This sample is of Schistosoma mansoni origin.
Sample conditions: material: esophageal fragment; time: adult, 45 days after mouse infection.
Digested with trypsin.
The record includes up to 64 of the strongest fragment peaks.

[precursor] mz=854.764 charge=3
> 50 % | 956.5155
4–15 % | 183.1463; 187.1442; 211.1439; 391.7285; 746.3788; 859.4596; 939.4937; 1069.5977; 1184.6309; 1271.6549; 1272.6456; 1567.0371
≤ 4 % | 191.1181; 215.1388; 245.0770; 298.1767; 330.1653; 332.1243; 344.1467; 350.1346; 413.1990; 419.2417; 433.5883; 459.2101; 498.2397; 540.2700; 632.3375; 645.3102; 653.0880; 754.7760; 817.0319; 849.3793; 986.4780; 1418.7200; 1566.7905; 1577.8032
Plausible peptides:
1) TLDEVSPLMSAFSDIPINTNIER | 99%
PTMs: none; Source protein: FERM domain-containing protein (A0A5K4F9X8); Protein's organism: Schistosoma mansoni; Neutral mass: 2561.270 Da
Fragment ions: 632.3375 y5 | 746.3788 y6 | 859.4596 y7 | 956.5155 y8 | 1069.5977 y9 | 1184.6309 y10 | 1271.6549 y11 | 1418.7200 y12 | 215.1388 b2 | 330.1653 b3 | 459.2101 b4 | 645.3102 b6 | 986.4780 b9 | 939.4937 y8-NH3 | 540.2700 b5-H2O | 187.1442 a2 | 211.1439 int PL | 245.0770 int DE | 298.1767 int SPL | 332.1243 int FSD-H2O | 344.1467 int DEV | 350.1346 int FSD